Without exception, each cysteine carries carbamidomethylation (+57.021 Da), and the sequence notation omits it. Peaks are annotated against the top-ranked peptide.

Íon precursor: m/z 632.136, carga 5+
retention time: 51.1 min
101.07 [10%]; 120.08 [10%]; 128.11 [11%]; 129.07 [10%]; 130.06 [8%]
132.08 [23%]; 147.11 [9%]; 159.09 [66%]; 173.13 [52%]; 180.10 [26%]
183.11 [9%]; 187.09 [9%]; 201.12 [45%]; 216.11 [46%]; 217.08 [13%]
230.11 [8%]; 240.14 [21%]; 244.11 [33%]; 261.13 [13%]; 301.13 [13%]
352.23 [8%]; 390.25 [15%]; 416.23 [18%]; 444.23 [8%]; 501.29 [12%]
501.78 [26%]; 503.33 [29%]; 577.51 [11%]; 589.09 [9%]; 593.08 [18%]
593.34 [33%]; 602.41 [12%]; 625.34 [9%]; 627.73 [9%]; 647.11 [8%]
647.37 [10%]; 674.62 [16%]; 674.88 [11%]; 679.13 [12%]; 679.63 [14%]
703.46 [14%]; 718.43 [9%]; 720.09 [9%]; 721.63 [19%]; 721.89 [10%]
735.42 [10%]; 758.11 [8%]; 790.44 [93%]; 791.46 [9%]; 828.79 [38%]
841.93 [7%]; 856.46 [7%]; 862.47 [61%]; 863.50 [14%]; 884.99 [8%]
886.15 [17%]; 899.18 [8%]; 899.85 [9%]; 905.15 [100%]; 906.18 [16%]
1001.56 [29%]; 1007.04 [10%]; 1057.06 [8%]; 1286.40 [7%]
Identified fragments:
147.11: y1 +K
390.25: y3 +SR
503.33: y4 +L
602.41: y5 +V
703.46: y6 +T
352.23: y6(2+)
790.44: y21(3+)
828.79: y22(3+) +D
862.47: y23(3+) +T
886.15: y24(3+) +A
905.15: y25(3+) +G
201.12: b2 +VT
444.23: b4 +GW
183.11: b2-H2O
240.14: b3-H2O
173.13: a2
416.23: a4
101.07: int GA-CO
129.07: int GA
216.11: int GW-CO
217.08: int TD
230.11: int GAT
244.11: int GW
301.13: int GWG
159.09: imm W
Proposed peptide: VTGWGATDPDSLRPSDTLREVTVTVLSRK
Probability: 0.90
Runners-up: none
PTMs: none
Formula: C136H226N40O46
Bonds covered: 11 of 28
Source protein: Granzyme K (GZMK, P49863)
Position in protein: 151-179
Taxon: Homo sapiens
Measured neutral mass: 3155.644 Da
Residues whose order the peaks leave open: V1-T2, G3-W4, P9-V23, S27-R28

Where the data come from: Sample from Homo sapiens. Proteolysis: trypsin. Fragmentation used: HCD.